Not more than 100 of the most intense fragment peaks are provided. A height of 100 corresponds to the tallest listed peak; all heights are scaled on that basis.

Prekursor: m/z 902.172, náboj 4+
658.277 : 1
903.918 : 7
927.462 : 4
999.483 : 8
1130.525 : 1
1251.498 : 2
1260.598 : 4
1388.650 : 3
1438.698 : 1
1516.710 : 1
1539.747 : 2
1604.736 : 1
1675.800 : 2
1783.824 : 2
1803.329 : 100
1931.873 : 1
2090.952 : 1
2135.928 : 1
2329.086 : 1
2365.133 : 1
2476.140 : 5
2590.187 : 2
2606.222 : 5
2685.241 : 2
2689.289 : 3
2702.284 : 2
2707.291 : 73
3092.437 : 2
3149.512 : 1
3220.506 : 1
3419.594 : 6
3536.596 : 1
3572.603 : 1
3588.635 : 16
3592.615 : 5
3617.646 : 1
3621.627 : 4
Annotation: y8 at 999.483; y9 +M at 1130.525; y15 at 1931.873; y25 at 3092.437; y26 +Q at 3220.506; y28 +AQ at 3419.594; b11 at 1260.598; b12 +Q at 1388.650; b13 +Q at 1516.710; b18 at 2135.928; b21 +ILN at 2476.140; y5-NH3 at 658.277; y13-NH3 at 1604.736; y22-H2O at 2685.241; p++ at 1803.329
Sequences that fit:
1) ADAQQNKFNKDQQSAFYEILNMPNLNEEQR with a sodium ion in place of a proton (+21.982 Da) (unlocalised) (40%)

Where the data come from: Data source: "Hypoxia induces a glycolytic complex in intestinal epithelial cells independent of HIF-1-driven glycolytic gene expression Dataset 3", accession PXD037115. Species: Homo sapiens. Proteins were digested with trypsin. Analysis was carried out on Q Exactive. Fragment peaks have been charge-reduced to 1+ wherever their charge could be determined.